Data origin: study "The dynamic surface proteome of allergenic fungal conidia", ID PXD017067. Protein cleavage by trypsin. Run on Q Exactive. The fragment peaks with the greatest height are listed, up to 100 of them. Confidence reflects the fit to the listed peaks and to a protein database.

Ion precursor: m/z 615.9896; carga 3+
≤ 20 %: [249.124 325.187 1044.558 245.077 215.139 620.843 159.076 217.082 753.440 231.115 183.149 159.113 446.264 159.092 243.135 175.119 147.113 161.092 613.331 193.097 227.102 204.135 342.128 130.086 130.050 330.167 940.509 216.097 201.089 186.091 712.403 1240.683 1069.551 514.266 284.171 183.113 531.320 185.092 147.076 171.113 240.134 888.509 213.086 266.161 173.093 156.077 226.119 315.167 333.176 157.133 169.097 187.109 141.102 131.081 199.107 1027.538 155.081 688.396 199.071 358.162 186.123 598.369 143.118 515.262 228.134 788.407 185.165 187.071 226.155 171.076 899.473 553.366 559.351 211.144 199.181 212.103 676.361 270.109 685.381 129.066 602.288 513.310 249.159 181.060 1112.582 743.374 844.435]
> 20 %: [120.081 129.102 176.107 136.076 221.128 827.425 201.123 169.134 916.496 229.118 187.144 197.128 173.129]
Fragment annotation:
147.113 → y1
284.171 → y2
753.440 → y6
916.496 → y7
1044.558 → y8
1240.683 → y10
620.843 → y10^2+
249.124 → b2
129.102 → y1-H2O
130.086 → y1-NH3
266.161 → y2-H2O
899.473 → y7-NH3
1027.538 → y8-NH3
514.266 → y8-NH3^2+
676.361 → y11-H2O^2+
231.115 → b2-H2O
221.128 → a2
325.187 → internal-PVQ
330.167 → internal-TID
342.128 → internal-DEP
358.162 → internal-IDE
120.081 → Imm-F
136.076 → Imm-Y
Putative peptide: FTIDEPVQYAERIHK
Confidence: 99%
Mods: none
Precursor error: +2.6 ppm
Intensity explained: 38%
Bond coverage: 7 of 14
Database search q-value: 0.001
Termini: one end was not made by the enzyme
Residues the ladder does not order: F1-T2, I3-E5, P6-V7, A10-I13